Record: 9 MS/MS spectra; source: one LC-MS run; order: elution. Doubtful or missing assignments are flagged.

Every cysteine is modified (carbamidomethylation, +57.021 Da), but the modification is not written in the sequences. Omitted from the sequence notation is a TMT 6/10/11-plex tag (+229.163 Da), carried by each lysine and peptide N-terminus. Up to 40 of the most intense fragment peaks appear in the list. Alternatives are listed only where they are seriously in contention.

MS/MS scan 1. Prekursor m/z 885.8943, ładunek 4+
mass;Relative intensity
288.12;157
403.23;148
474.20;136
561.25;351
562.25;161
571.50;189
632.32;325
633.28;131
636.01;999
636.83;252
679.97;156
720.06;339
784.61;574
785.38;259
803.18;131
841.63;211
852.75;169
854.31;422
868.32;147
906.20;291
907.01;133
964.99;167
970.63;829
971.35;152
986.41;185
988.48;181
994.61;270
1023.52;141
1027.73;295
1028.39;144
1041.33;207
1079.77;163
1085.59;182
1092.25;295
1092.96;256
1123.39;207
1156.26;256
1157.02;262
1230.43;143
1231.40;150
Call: TAM(ox)STPHVAEPAENEQDEQDEN(-nh3)GAEASADLR
Reliability: more likely than not
Identified fragments: y2 at 288.12, y3 at 403.23, y4 at 474.20, y5 at 561.25, y6 at 632.32, y10 at 986.41, y12 at 1230.43, y13^2+ at 679.97, b7 at 971.35, b9^2+ at 571.50, b10^2+ at 636.01, b12^2+ at 720.06, b13^2+ at 784.61, b14^2+ at 841.63, b15^2+ at 906.20, b17^2+ at 1027.73, b18^2+ at 1092.25, b19^2+ at 1156.26, y5 M+1 at 562.25, y6 M+1 at 633.28

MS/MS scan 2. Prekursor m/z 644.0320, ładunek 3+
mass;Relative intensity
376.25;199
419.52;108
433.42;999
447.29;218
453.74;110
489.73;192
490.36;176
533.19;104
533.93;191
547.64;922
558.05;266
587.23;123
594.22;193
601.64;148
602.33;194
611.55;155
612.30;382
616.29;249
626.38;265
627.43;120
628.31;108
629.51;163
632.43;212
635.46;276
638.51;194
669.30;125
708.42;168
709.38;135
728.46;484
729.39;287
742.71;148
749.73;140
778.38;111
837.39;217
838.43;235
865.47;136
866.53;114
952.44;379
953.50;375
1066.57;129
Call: GLQTVHIN(deam)ENFAK
Reliability: more likely than not
Also possible: GLQTVHINEN(deam)FAK [less likely]
The fragments leave the site open.
Identified fragments under the best match: y1 at 376.25, y2 at 447.29, y3 at 594.22, y4 at 708.42, y5 at 837.39, y6 at 952.44, y7^2+ at 533.19, b5 at 728.46, b6 at 865.47, b6^2+ at 433.42, b7^2+ at 489.73, b8^2+ at 547.64, b10^2+ at 669.30, b11^2+ at 742.71, b12^2+ at 778.38, b9^2+ or b4-NH3 at 612.30, b5 M+1 at 729.39

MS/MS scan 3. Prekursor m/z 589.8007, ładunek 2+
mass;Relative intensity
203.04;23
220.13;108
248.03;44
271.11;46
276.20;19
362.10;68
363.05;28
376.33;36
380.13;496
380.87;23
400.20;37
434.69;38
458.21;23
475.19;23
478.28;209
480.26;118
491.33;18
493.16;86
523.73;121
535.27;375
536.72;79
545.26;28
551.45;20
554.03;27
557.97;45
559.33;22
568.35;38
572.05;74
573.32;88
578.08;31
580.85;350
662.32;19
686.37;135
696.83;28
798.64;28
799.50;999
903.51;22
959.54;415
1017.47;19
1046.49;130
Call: DIDLICSN
Reliability: almost certain
Identified fragments: y2 at 220.13, y3 at 380.13, y4 at 493.16, b2 at 458.21, b3 at 573.32, b4 at 686.37, b5 at 799.50, b6 at 959.54, b7 at 1046.49, y2-NH3 at 203.04, y3-H2O at 362.10, y4-H2O at 475.19, a3 at 545.26, precursor-H2O^2+ at 580.85

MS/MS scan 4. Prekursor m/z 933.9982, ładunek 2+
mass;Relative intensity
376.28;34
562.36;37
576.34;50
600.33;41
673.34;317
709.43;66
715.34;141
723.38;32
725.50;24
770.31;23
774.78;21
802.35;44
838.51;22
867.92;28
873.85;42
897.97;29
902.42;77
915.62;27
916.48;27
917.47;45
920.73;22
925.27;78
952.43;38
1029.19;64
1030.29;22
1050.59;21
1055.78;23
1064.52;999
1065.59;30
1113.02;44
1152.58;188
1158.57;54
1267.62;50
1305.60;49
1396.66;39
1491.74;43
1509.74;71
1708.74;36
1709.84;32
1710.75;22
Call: QLEN(deam)SLNEFGEK
Reliability: almost certain
Identified fragments: y1 at 376.28, y3 at 562.36, y4 at 709.43, y5 at 838.51, y6 at 952.43, y8 at 1152.58, y9 at 1267.62, y10 at 1396.66, y11 at 1509.74, b3 at 600.33, b4 at 715.34, b5 at 802.35, b6 at 915.62, b8 at 1158.57, b9 at 1305.60

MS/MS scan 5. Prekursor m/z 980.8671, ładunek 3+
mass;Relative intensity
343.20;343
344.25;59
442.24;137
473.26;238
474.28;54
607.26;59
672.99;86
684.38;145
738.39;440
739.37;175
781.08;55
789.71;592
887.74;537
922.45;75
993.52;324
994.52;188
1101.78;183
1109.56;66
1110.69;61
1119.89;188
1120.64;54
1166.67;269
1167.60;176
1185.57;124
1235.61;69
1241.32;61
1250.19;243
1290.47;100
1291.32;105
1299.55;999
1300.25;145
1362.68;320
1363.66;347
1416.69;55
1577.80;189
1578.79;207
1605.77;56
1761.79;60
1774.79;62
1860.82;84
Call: ATAPPAPSAPNSAPSNLGPQTVLEVPAR isolated at M+1
Reliability: more likely than not
Also possible: ATAPPAPSAPNSAPSN(deam)LGPQTVLEVPAR [less likely]; ATAPPAPSAPN(deam)SAPSNLGPQTVLEVPAR [less likely]
Deamidation and a 13C precursor both add about 1 Da.
Identified fragments under the best match: y3 at 343.20, y4 at 442.24, y6 at 684.38, y10 at 1109.56, y11 at 1166.67, y15 at 1577.80, y15^2+ at 789.71, y22^2+ at 1101.78, b3 at 473.26, b6 at 738.39, b8 at 922.45, b9 at 993.52, b13 at 1362.68, b17^2+ at 887.74, b25^2+ at 1299.55, b22-H2O^2+ at 1119.89, b25-H2O^2+ at 1290.47, y24^2+ or b23^2+ at 1185.57, b3 M+1 at 474.28, b6 M+1 at 739.37, y11 M+1 at 1167.60, y15 M+1 at 1578.79

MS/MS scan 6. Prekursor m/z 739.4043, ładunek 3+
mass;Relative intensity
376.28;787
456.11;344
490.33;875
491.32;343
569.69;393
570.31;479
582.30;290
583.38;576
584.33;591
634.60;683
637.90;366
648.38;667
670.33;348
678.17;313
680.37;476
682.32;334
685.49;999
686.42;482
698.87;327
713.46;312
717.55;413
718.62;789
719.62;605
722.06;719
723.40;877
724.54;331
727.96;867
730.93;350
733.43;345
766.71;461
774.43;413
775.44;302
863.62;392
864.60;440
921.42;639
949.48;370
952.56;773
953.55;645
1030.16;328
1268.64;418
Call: IIQTPGLWESENQN(deam)K
Reliability: about even
Also possible: IIQTPGLWESEN(deam)QNK [less likely]; IIQTPGLWESENQ(deam)NK [less likely]
The fragments leave the site open.
Identified fragments under the best match: y1 at 376.28, y4 at 733.43, y6 at 949.48, y11^2+ at 766.71, b3 at 584.33, b4 at 685.49, b7 at 952.56, b8^2+ at 570.31, b9^2+ at 634.60, b10^2+ at 678.17, b13^2+ at 863.62, b14^2+ at 921.42, b4 M+1 at 686.42

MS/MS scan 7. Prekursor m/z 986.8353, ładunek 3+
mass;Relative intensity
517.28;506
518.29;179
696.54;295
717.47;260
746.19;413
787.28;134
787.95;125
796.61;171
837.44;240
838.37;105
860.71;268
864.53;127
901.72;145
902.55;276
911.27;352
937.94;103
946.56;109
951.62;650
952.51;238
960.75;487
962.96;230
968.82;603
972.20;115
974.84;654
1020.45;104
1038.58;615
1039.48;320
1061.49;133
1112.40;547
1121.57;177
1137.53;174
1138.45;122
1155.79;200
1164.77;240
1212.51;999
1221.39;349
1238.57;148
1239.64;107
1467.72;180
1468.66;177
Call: FPPEHPVENDVTQTVSSFSLPASSR isolated at M+1
Reliability: highly likely
Identified fragments: y5 at 517.28, y7 at 717.47, y8 at 864.53, y9 at 951.62, y10 at 1038.58, y11 at 1137.53, y12 at 1238.57, y14 at 1467.72, y18^2+ at 962.96, y20^2+ at 1061.49, b5 at 837.44, b10^2+ at 696.54, b11^2+ at 746.19, b13^2+ at 860.71, b14^2+ at 911.27, b15^2+ at 960.75, b19^2+ at 1164.77, b20^2+ at 1221.39, y10-H2O at 1020.45, b19-H2O^2+ at 1155.79, b12^2+ or y22^3+ at 796.61, y5 M+1 at 518.29, b5 M+1 at 838.37, y9 M+1 at 952.51, y10 M+1 at 1039.48, y11 M+1 at 1138.45, y12 M+1 at 1239.64, y14 M+1 at 1468.66

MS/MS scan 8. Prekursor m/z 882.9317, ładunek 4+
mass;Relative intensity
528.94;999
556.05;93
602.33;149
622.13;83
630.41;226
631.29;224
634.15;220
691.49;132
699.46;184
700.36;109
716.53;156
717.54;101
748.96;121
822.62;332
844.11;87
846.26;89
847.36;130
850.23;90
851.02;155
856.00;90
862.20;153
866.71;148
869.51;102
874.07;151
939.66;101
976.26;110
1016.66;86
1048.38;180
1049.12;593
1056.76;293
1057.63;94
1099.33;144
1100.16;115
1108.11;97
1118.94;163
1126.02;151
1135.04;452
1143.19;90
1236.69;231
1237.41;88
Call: AGLCPDEDDM(ox)EGDSFFDDPIPKPEK isolated at M+1
Reliability: highly likely
Identified fragments: y3 at 602.33, y5 at 1056.76, y5^2+ at 528.94, y7^2+ at 634.15, y8^2+ at 691.49, y9^2+ at 748.96, y10^2+ at 822.62, y12^2+ at 939.66, b14^2+ at 869.51, b20^2+ at 1236.69, b16^2+ or y14-H2O^2+ at 1016.66, y5 M+1 at 1057.63

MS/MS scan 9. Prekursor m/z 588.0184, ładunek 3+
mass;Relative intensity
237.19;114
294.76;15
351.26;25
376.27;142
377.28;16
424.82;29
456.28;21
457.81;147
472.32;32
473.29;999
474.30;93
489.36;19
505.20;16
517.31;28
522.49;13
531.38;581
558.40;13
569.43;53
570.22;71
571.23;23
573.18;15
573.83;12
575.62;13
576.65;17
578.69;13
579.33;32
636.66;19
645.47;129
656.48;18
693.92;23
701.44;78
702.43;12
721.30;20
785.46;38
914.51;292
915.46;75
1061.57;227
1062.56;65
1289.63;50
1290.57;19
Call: IILSEEFIDPK
Reliability: almost certain
Identified fragments: y1 at 376.27, y2 at 473.29, y2^2+ at 237.19, y4 at 701.44, y4^2+ at 351.26, y5^2+ at 424.82, b3 at 569.43, b5 at 785.46, b6 at 914.51, b6^2+ at 457.81, b7 at 1061.57, b7^2+ at 531.38, b9^2+ at 645.47, b10^2+ at 693.92, y3-H2O at 570.22, y1 M+1 at 377.28, y2 M+1 at 474.30, y3-H2O M+1 at 571.23, y4 M+1 at 702.43, b6 M+1 at 915.46, b7 M+1 at 1062.56

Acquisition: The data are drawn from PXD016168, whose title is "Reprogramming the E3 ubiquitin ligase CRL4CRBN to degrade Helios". Organism of origin: Homo sapiens. Recorded for this sample: run type: fraction series; strain: Jurkat; material: cells; health: T-cell acute lymphoblastic leukemia cell line; time: 4 hours; tmt channels: vehicle (DMSO) x3, ALV1 1 µM, ALV2 1 µM; fraction: 1. Proteins were subjected to digestion with trypsin. Instrument = Orbitrap Fusion Lumos; fragmentation = CID. Fragments were measured at unit resolution, so match them within 0.5 m/z.